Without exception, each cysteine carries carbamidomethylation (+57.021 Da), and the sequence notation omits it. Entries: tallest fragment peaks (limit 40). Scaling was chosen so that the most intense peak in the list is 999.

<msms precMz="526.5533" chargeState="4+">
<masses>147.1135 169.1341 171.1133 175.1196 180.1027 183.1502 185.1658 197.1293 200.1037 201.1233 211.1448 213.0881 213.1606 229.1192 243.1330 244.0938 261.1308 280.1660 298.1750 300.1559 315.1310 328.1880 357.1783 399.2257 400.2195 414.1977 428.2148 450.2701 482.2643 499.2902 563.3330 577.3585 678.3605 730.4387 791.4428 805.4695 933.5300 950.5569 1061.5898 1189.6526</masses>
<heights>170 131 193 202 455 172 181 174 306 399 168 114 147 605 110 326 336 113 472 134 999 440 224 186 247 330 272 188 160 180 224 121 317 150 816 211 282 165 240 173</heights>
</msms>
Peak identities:
- 147.11: y1 +K
- 730.44: y6
- 577.36: b5
- 805.47: b7 +LD
- 933.53: b8 +Q
- 1061.59: b9 +Q
- 1189.65: b10 +Q
Assignment: RVLHALDQQQAIELLLDK (very likely, 90%)
PTMs: none; Elemental formula: C93H159N27O28; Error: -0.3 ppm; Cleavages seen: 7 of 17; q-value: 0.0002

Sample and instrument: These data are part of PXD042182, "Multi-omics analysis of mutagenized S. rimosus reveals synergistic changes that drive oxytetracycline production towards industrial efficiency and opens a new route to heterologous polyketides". The sample was obtained from Streptomyces rimosus subsp. rimosus. Sample details: material: cells. Proteins were proteolysed with trypsin. Instrument: Q Exactive HF. Multiply charged fragments may be listed at their singly charged m/z, since the data were charge-deconvoluted.